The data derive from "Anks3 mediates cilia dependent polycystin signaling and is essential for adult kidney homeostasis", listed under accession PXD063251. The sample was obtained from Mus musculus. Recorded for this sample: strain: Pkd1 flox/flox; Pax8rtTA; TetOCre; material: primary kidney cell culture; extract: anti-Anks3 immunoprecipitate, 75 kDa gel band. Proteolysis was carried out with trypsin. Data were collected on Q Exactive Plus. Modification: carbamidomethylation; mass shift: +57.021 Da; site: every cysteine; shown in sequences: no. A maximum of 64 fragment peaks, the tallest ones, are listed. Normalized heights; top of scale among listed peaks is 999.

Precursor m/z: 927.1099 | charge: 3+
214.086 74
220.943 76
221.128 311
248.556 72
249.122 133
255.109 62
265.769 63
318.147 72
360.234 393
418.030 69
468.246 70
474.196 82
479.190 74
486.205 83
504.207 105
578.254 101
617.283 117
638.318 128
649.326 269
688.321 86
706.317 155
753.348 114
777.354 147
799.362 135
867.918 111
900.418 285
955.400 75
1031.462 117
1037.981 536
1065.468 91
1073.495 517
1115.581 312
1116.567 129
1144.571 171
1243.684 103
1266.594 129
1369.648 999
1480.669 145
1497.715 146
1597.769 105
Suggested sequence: FTGTNIAPDEHVQPQLMFDYDGKR
Est. probability: 0.90
Competing matches: none close
Modifications: none | Intensity explained: 62% | Protein: Pre-mRNA-splicing factor SLU7 (Slu7, Q8BHJ9) | Residues: 144-167 | Observed mass: 2778.308 Da
Fragment ions: 360.234 [y3]; 638.318 [y5]; 753.348 [y6]; 900.418 [y7]; 1031.462 [y8]; 1369.648 [y11]; 1497.715 [y12]; 1037.981 [y17^2+]; 1073.495 [y18^2+]; 249.122 [b2]; 1480.669 [y12-NH3]; 504.207 [b5-NH3]; 617.283 [b6-NH3]; 688.321 [b7-NH3]; 221.128 [a2]; 479.190 [internal PDEH]; 578.254 [internal PDEHV]